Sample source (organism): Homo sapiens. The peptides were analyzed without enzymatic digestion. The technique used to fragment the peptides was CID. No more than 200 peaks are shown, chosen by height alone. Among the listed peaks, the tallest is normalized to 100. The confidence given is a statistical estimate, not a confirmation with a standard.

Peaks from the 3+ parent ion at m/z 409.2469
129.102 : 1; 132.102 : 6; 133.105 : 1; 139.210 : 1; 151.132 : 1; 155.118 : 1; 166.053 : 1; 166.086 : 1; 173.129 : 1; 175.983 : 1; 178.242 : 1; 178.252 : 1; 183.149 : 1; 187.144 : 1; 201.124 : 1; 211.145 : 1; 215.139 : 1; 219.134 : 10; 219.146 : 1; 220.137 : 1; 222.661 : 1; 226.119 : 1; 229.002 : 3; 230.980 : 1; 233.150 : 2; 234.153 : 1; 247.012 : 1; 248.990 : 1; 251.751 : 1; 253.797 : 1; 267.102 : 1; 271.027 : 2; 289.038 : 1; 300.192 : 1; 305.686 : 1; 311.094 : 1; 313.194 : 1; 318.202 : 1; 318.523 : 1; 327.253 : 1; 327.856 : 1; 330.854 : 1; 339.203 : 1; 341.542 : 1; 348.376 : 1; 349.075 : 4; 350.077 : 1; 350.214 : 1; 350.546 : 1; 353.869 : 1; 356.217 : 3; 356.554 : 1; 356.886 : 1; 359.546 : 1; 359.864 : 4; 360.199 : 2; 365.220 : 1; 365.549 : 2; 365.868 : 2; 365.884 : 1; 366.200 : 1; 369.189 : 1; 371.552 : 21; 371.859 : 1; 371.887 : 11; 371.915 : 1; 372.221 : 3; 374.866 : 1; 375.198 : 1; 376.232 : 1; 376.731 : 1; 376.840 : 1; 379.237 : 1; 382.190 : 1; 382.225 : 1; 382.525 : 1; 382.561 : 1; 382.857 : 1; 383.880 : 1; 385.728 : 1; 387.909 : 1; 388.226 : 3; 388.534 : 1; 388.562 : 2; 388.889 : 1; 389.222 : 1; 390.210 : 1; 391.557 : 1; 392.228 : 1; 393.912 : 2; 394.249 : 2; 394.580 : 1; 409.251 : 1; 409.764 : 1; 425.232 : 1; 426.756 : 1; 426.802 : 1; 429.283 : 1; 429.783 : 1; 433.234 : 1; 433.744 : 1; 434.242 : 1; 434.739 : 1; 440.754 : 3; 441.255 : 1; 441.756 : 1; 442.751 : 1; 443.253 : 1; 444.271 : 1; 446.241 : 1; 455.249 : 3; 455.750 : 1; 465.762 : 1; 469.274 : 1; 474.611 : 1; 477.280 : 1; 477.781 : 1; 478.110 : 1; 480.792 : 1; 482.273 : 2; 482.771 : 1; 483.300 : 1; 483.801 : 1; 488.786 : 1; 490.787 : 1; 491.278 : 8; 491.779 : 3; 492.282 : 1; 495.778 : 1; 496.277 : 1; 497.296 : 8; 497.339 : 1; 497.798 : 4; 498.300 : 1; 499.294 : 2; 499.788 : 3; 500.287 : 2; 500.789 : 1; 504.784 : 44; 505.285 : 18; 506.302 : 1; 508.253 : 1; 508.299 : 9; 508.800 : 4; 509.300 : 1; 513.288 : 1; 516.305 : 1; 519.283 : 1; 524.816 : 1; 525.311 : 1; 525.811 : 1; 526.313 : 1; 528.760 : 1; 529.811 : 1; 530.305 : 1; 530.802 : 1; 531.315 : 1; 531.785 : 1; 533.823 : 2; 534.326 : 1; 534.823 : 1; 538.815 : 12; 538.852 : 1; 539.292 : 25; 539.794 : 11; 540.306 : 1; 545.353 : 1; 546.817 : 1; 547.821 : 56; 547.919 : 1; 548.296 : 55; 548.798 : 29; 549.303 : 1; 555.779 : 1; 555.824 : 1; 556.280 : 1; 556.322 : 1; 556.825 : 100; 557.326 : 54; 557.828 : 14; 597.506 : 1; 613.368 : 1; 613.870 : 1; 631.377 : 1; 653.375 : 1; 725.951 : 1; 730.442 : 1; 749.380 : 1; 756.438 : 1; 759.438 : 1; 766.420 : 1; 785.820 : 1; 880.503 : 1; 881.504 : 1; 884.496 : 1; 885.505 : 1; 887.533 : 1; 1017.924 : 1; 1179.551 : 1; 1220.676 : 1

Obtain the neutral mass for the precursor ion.
1224.719 Da, where the mass equals 3 times (m/z − 1.00728).

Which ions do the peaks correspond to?
y1 +L	132.102
y2 +T	233.150
y5 +REI	631.377
y6 +Q	759.438
y7 +K	887.533
y7²⁺	444.271
y8²⁺ +Q	508.299
y9²⁺ +P	556.825
y9³⁺	371.552
b2 +IP	211.145
b3 +Q	339.203
b6²⁺ +KQR	376.232
b7 +E	880.503
b7²⁺	440.754
b8²⁺ +I	497.296
b9²⁺ +T	547.821
y2-H2O	215.139
y5-H2O	613.368
y8-H2O²⁺	499.294
y8-NH3²⁺	499.788
b8-NH3²⁺	488.786
b9-H2O²⁺	538.815
a2	183.149
int PQ	226.119
int PQKQ	482.273
int REIT	500.287
y1 iso1	133.105
y2 iso1	234.153
y9³⁺ iso1	371.887
y9³⁺ iso2	372.221
b7²⁺ iso1	441.255
b7²⁺ iso2	441.756
b8²⁺ iso1	497.798
b8²⁺ iso2	498.300
y8²⁺ iso1	508.800
y8²⁺ iso2	509.300
y9²⁺ iso1	557.326
y9²⁺ iso2	557.828
b7 iso1	881.504

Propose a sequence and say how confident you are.
IPQKQREITL, almost certain